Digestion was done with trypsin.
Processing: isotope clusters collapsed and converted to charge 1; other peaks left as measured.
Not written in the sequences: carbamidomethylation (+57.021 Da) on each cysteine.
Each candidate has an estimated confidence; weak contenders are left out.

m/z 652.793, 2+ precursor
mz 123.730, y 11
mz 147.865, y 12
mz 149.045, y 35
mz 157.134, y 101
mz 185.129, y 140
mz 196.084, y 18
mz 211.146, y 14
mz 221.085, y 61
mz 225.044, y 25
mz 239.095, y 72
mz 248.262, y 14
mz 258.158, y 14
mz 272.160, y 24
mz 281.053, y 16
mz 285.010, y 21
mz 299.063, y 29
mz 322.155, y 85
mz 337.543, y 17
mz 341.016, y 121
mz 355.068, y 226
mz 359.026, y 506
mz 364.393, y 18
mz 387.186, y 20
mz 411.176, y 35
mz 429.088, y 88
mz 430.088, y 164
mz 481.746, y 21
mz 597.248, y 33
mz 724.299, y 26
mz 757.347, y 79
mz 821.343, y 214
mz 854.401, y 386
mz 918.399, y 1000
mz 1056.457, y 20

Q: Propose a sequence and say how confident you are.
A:
1) LASDPPSAEDM(ox)R (confident)

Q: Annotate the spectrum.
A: a2 (157.134) | b2 (185.129) | y2-64 (258.158) | b3 (272.160) | y2 (322.155) | b4 (387.186) | y7(2+) (411.176) | int(PPSAED) (597.248) | y6 (724.299) | y7-64 (757.347) | y7 (821.343) | y8-64 (854.401) | y8 (918.399) | y10-64 (1056.457)

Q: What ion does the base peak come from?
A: m/z 918.399 corresponds to y8, i.e. the last 8 residues (PPSAEDMR), charge 1+.